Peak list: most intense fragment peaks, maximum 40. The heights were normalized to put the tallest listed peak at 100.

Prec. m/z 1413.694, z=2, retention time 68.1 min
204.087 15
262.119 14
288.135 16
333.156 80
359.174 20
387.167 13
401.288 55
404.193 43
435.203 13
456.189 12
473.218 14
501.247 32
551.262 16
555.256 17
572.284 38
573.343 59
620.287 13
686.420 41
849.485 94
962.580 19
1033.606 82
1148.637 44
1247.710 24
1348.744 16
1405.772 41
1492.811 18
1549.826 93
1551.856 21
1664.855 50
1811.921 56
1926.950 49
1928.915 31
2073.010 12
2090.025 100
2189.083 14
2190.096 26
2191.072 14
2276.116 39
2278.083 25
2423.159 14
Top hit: ANFAFSVYDFDGSGTVDAIYLGDLLR
Confidence: near certain
Also possible: -
Explained intensity: 78% | Backbone bonds with an ion: 19 of 25 | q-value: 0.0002 | Measured neutral mass: 2825.373 Da
Marked peaks: 262.119 = int(NF); 333.156 = b3; 387.167 = b4-NH3; 401.288 = y3; 404.193 = b4; 551.262 = b5; 573.343 = y5; 620.287 = b6-H2O; 686.420 = y6; 849.485 = y7; 1033.606 = y9; 1148.637 = y10; 1247.710 = y11; 1348.744 = y12; 1405.772 = y13; 1492.811 = y14; 1549.826 = y15; 1664.855 = y16; 1811.921 = y17; 1926.950 = y18; 2090.025 = y19; 2189.083 = y20; 2190.096 = y20 isotope; 2276.116 = y21

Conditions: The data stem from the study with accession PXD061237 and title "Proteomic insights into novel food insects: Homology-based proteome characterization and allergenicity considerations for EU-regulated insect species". Six edible insect species were profiled by nanoflow LC-MS/MS to build homology-based protein databases and detect allergens. The design compares species rather than treatments. Experimental condition: material: dried whole insect powder. The peptides result from digestion with trypsin. Mass spectrometer: Q Exactive HF.